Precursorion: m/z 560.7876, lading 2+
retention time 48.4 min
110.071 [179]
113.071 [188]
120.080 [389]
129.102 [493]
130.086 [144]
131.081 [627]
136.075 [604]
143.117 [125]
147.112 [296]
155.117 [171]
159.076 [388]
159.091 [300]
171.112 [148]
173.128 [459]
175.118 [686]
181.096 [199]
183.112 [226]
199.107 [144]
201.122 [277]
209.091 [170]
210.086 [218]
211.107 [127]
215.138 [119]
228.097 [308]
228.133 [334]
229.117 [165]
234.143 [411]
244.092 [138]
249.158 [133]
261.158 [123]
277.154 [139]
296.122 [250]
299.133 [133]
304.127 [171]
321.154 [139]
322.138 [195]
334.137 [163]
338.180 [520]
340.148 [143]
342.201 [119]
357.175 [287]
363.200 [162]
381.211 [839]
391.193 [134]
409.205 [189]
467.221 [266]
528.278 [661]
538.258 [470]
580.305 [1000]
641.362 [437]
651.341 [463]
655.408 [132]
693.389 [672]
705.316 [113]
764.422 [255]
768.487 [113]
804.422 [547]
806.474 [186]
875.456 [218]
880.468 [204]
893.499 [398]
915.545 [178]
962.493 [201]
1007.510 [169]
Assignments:
381.211	y3+
528.278	y4+
131.081	a2+
136.075	imm(Y)
804.422	y6+
129.102	y1-H2O+
641.362	y5+
234.143	y2+
120.080	imm(F)
159.076	b2+
228.097	b3-H2O+
147.112	y1+
875.456	y7+
962.493	y8+
322.138	int(SAY)
304.127	int(SAY-H2O)
363.200	y3-H2O+
130.086	y1-NH3+
299.133	b4-H2O+
First choice: ASSAYIFFSK
Est. probability: 99%
Could also be: n/a
Modified residues: none
Chemical formula: C54H77N11O15
Theoretical neutral mass: 1119.5601 Da
Error: +0.5 ppm
Backbone bonds with an ion: 8 of 9
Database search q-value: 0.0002
Protein match: High mobility group protein B1-like isoform X1 (LOC116287348, A0A6P8HBL0)
Protein positions: 66-75
Neutral mass: 1119.561 Da

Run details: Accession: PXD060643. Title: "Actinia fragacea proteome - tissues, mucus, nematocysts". Taxonomy: Actinia fragacea. Experimental condition: extract: SDT buffer protein extract, trypsin digest. Enzyme: trypsin. These spectra were measured on Q Exactive HF.